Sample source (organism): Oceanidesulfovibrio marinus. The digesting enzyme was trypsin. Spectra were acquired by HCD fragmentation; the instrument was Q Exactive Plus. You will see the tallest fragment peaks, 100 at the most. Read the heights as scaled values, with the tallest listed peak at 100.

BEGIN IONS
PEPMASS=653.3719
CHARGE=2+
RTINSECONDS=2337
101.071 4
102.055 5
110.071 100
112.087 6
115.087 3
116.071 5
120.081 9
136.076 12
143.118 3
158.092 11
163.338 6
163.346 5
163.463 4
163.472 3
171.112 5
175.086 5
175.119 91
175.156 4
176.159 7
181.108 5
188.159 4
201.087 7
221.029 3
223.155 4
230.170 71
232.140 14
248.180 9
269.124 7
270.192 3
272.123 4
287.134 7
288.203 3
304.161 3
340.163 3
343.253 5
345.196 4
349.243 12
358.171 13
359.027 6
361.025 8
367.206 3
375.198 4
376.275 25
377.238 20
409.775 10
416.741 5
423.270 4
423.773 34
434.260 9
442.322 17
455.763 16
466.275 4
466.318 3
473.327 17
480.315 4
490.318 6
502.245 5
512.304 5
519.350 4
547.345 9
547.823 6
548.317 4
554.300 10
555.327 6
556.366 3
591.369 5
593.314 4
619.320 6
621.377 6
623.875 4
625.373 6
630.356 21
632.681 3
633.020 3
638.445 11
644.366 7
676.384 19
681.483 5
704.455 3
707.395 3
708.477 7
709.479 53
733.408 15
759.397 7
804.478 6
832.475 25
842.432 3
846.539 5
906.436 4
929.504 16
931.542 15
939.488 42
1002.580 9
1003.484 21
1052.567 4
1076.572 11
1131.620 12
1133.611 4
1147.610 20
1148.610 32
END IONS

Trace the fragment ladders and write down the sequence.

Precursor at m/z 653.3719 and 2+, hence neutral mass 1304.729 Da.

y ions: C-terminus first, starting mass water plus a proton (19.018):
y1 175.119: +156.101 = R
y2 304.161: +129.042 = E
y3 375.198: +71.037 = A
y? 630.356: +255.158 = possibly R + V
y? 759.397: +129.041 = E
y? 929.504: +170.107 = possibly A + V, or G + L/I
Delta (MH+ - last y): 376.23 = F with the terminal +229.16

b series, read from the N-terminus, starting from a proton (1.007):
b1 377.238: +376.231 = F with the terminal +229.16
b2 434.260: +57.022 = G
b3 547.345: +113.085 = L/I
b4 676.384: +129.039 = E
b5 733.408: +57.024 = G
b6 832.475: +99.067 = V
b7 931.542: +99.067 = V
b8 1002.580: +71.038 = A
b9 1131.620: +129.040 = E
The whole peptide (MH+ - H2O) lies 156.11 above the last b ion, matching R

The match is the peptide [TMT6plex]-FGLEGVVAER. Its calculated mass is 1304.729 Da. The steps do not tell L from I, so the letters chosen there are not shown by the ladders.

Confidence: 99%
Fragment annotation:
102.06 → imm. E
112.09 → imm. R-17
120.08 → imm. F
158.09 → y1-17
175.12 → y1
230.17 → intact tag
287.13 → y2-17
304.16 → y2
349.24 → a1
358.17 → y3-17
375.20 → y3
377.24 → b1
434.26 → b2
519.35 → a3
547.35 → b3
555.33 → y5-18
630.36 → y6
644.37 → prec-18(2+)
676.38 → b4
733.41 → b5
759.40 → y7
804.48 → a6
832.48 → b6
929.50 → y9
931.54 → b7
1002.58 → b8
1131.62 → b9